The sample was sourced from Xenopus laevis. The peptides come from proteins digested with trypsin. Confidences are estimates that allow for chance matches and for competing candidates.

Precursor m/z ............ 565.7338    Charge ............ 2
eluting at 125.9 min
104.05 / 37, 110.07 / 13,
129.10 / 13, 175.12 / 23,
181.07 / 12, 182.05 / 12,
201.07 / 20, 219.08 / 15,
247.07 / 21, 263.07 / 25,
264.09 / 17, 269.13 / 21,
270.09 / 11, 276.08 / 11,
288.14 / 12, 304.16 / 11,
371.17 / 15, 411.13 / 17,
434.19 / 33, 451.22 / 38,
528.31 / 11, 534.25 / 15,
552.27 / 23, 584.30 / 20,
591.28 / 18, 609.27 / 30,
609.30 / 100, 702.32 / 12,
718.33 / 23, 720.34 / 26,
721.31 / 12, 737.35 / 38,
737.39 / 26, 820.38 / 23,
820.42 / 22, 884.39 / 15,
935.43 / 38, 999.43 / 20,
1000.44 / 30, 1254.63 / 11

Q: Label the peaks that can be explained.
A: immonium M = 104.05; y1 = 175.12; a2 = 219.08; b2 = 247.07; int(DM[+15.9949]) = 263.07; y2 = 304.16; y3-NH3 = 434.19; y3 = 451.22; y4-H2O = 534.25; y4 = 552.27; y5-H2O = 591.28; y5 = 609.30; y6-NH3 = 720.34; y6 = 737.35; y7 = 884.39; y8-CH4SO = 935.43; y8 = 999.43

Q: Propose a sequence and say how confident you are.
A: {"MDM[+15.9949]QGTFER": "high, 98%"}

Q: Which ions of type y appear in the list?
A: y1, y2, y3, y4, y5, y6, y7 and y8.